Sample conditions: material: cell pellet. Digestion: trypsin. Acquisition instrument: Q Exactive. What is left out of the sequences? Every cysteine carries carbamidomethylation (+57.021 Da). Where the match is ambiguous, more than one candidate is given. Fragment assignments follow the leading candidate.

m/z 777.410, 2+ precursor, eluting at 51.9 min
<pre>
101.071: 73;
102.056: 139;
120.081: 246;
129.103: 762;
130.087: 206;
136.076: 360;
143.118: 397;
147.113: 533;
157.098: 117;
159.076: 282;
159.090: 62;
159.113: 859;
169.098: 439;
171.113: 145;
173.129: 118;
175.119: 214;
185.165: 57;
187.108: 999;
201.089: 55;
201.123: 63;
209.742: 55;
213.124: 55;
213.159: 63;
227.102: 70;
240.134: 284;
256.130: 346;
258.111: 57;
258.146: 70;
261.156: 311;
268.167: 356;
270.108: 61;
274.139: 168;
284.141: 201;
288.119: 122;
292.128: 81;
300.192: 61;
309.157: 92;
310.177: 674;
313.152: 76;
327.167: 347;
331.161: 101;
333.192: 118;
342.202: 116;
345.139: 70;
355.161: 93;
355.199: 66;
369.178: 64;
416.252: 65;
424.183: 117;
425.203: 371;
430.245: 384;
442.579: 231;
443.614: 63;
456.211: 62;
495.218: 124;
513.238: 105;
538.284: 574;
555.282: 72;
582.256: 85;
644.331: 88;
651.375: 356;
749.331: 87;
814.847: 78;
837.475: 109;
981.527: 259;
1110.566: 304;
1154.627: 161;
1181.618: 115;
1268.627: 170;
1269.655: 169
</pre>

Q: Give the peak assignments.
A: 187.108 is b2; 159.113 is a2; 129.103 is y1-H2O; 310.177 is y2; 538.284 is y4; 147.113 is y1; 169.098 is b2-H2O; 425.203 is y3; 136.076 is imm(Y); 651.375 is y5; 268.167 is b3-H2O; 256.130 is int SVS-H2O; 1110.566 is y10; 240.134 is int VSA-H2O; 159.076 is int SA; 981.527 is y9; 130.087 is y1-NH3; 1268.627 is y12; 274.139 is int SVS; 102.056 is imm(E); 288.119 is int SAE; 342.202 is int LLD; 1181.618 is y11; 837.475 is y7; 331.161 is int GSSV; 555.282 is b6-H2O; 258.146 is int VSA; 345.139 is int SAEG; 355.199 is b4-H2O; 213.159 is int VL; 300.192 is int SVL; 270.108 is int SAE-H2O; 185.165 is int VL-CO; 201.089 is int AE

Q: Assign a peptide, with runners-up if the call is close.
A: VSVSAEGSSVLLDYK
Match confidence: almost certain
Runners-up: none close